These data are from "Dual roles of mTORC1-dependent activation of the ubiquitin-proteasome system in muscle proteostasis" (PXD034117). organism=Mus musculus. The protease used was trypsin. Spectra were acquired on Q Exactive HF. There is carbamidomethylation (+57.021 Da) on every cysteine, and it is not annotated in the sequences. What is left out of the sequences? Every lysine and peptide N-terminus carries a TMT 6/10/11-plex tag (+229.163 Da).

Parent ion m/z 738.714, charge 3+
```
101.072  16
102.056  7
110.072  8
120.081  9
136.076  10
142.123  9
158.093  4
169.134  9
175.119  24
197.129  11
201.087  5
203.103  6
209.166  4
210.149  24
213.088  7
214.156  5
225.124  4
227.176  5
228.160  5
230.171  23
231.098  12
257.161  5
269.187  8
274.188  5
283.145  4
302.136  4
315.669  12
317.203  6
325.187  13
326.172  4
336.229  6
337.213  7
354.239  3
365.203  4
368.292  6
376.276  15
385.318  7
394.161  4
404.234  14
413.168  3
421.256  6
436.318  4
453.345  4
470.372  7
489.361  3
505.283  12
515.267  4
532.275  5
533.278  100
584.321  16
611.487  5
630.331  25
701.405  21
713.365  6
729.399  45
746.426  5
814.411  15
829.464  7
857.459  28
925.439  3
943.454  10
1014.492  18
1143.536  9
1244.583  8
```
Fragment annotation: 175.119 is y1 +R, 274.188 is y2 +V, 421.256 is y3 +F, 584.321 is y4 +Y, 713.365 is y5 +E, 814.411 is y6 +T, 943.454 is y7 +E, 1014.492 is y8 +A, 1143.536 is y9 +E, 1244.583 is y10 +T, 317.203 is b1 +S, 404.234 is b2 +S, 533.278 is b3 +E, 630.331 is b4 +P, 729.399 is b5 +V, 857.459 is b6 +Q, 158.093 is y1-NH3, 257.161 is y2-NH3, 925.439 is y7-H2O, 515.267 is b3-H2O, 505.283 is a3, 701.405 is a5, 829.464 is a6, 169.134 is internal PV-CO, 197.129 is internal PV, 201.087 is internal EA, 203.103 is internal TE-CO, 213.088 is internal TE-H2O, 231.098 is internal TE, 302.136 is internal TEA, 325.187 is internal PVQ, 326.172 is internal EPV, 394.161 is internal TEY, 101.072 is Imm-Q, 102.056 is Imm-E, 120.081 is Imm-F, 136.076 is Imm-Y, 230.171 is cleaved tag
Call: SSEPVQLTEAETEYFVR
Match confidence: 99%
Monoisotopic mass: 2213.1055 Da | Intensity explained: 75% | Backbone bonds with an ion: 16 of 16 | Taxon: Mus musculus | Precursor neutral mass: 2213.120 Da | Residues the ladder does not order: none